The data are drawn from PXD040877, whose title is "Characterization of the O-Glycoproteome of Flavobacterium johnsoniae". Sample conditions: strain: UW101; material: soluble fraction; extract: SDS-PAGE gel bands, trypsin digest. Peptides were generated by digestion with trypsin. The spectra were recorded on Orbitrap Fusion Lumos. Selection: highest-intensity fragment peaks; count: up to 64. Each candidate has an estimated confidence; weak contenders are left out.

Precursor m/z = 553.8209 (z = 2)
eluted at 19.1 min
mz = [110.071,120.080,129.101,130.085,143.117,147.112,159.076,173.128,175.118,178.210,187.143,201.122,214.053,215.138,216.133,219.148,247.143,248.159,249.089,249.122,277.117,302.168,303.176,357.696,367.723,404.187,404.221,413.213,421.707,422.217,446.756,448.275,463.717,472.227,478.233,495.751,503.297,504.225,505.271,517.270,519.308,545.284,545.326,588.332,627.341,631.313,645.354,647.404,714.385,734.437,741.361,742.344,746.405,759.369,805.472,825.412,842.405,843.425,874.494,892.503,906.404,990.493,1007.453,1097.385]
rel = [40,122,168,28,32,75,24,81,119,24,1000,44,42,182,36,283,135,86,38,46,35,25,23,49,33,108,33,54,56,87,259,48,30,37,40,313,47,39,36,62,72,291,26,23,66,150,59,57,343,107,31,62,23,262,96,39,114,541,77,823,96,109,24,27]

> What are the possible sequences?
{"TISASKATVTK": "near certain"}

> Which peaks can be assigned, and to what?
  129.10 y1-H2O
  130.09 y1-NH3
  147.11 y1
  159.08 int. SA
  187.14 a2
  215.14 b2
  216.13 int. SK
  248.16 y2
  302.17 b3
  367.72 y7(2+)
  446.76 y9(2+)
  448.28 y4
  503.30 y10(2+)
  519.31 y5
  588.33 b6
  647.40 y6
  734.44 y7
  805.47 y8
  874.49 y9-H2O
  892.50 y9
Probably co-isolated: VTM[Oxidation]QNLNDR (2+, m/z 553.76): y1 175.12, b2 201.12, y3 404.19, y4 517.27, y5 631.31, y6 759.37, y7 906.40, y8 1007.45